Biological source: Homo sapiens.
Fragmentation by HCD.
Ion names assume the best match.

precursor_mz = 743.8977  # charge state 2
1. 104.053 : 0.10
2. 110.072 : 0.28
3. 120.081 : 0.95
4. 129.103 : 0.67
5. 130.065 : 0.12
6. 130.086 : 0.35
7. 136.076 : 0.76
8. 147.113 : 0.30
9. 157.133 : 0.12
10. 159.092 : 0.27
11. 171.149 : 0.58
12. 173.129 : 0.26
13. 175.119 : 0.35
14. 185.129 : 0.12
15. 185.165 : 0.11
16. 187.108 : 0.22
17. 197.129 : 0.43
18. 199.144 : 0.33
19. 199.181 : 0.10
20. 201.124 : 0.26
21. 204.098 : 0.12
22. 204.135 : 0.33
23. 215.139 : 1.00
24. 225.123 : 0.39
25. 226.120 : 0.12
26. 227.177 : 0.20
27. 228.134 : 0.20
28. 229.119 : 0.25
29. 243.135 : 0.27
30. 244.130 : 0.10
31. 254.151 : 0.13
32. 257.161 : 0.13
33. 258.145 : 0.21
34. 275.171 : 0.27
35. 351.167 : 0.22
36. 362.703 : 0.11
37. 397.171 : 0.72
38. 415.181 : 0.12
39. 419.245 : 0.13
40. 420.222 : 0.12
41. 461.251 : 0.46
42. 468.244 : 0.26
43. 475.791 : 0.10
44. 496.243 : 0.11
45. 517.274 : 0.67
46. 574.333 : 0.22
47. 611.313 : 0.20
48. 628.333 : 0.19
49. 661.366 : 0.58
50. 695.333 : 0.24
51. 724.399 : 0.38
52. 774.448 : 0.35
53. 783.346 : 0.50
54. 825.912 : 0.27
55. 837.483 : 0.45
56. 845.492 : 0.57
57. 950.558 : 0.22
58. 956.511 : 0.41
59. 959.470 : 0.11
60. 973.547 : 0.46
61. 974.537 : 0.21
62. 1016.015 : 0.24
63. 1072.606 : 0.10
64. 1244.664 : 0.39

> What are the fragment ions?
[(147.113, "y1"), (275.171, "y2"), (461.251, "y3"), (574.333, "y4"), (661.366, "y5"), (774.448, "y6"), (845.492, "y7"), (973.547, "y8"), (1072.606, "y9"), (1244.664, "y11"), (243.135, "b2"), (415.181, "b4"), (129.103, "y1-18"), (130.086, "y1-17"), (257.161, "y2-18"), (258.145, "y2-17"), (956.511, "y8-17"), (225.123, "b2-18"), (397.171, "b4-18"), (496.243, "b5-18"), (695.333, "b7-18"), (215.139, "a2"), (157.133, "int AL-28"), (173.129, "int LS-28"), (185.129, "int AL"), (201.124, "int LS"), (228.134, "int VQ"), (159.092, "immonium W")]

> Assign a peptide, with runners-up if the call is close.
ELGDVQALSLWQK (99%)

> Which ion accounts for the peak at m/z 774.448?
At m/z 774.448: y6, corresponding to the last 6 residues (LSLWQK), charge 1+.